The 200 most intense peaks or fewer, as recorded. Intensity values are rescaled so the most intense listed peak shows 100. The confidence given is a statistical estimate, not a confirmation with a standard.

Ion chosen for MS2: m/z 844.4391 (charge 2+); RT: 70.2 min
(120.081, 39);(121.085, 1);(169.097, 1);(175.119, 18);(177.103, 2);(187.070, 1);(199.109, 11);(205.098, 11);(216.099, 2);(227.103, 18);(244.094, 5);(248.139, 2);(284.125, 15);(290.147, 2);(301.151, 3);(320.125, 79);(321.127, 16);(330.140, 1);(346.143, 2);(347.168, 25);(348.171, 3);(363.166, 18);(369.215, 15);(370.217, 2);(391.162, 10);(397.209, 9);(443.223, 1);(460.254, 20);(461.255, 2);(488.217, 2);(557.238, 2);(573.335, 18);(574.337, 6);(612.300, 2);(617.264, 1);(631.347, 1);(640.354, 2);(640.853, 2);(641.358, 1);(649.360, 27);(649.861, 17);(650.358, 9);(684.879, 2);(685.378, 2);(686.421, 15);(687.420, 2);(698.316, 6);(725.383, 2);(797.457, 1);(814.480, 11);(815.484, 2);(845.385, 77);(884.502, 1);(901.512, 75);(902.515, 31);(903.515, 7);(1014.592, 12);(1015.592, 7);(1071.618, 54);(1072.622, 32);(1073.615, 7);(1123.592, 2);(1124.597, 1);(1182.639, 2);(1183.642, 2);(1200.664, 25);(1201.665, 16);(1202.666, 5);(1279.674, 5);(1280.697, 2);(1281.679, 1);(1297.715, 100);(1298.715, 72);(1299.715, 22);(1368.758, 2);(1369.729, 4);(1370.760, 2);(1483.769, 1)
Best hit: FGDAPEGISQLLLGDR 0.99
Molecular formula: C74H118N20O25
Error: +3.5 ppm
Bonds covered: 14 of 15
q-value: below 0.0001
Source protein: aldehyde dehydrogenase (NAD(+)) (BruAb2_0325, Q579C7)
Protein positions: 208-223
Species: Brucella abortus
Residues whose order the peaks leave open: F1-G2
Ions assigned:
y12: 1297.72
b3: 320.13
y8: 901.51
y12 13C: 1298.72
y10: 1071.62
imm. F: 120.08
y10 13C: 1072.62
y8 13C: 902.52
y12(2+): 649.36
y3: 347.17
y11: 1200.66
y12 13C2: 1299.72
y4: 460.25
a4: 363.17
y5: 573.34
y1: 175.12
int PE: 227.10
y12(2+) 13C: 649.86
y11 13C: 1201.67
b3 13C: 321.13
y6: 686.42
int DAP: 284.13
y9: 1014.59
int PE-28: 199.11
y7: 814.48
b2: 205.10
b4: 391.16
y12(2+) 13C2: 650.36
int PEGI: 397.21
y8 13C2: 903.52
y9 13C: 1015.59
y5 13C: 574.34
int GDA: 244.09
y11 13C2: 1202.67
y3 13C: 348.17
y12-17: 1280.70
y7 13C: 815.48
y13: 1368.76
int SQ: 216.10
y6 13C: 687.42
y2: 290.15
b5: 488.22
y12-18(2+): 640.35
y12-18(2+) 13C: 640.85
y4 13C: 461.26
y13(2+) 13C: 685.38
y13(2+): 684.88
int PEGISQ: 612.30
a2: 177.10
y12-18(2+) 13C2: 641.36
b6: 617.26
y14: 1483.77
y7-17: 797.46
int AP: 169.10
y4-17: 443.22
y3-17: 330.14
int DA: 187.07
imm. F 13C: 121.09

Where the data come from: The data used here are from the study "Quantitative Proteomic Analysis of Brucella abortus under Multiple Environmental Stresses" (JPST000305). The sample originates from Brucella abortus. Conditions of this sample: strain: 104-M; material: cells. Enzyme used for proteolysis: trypsin. Data acquired on Q Exactive.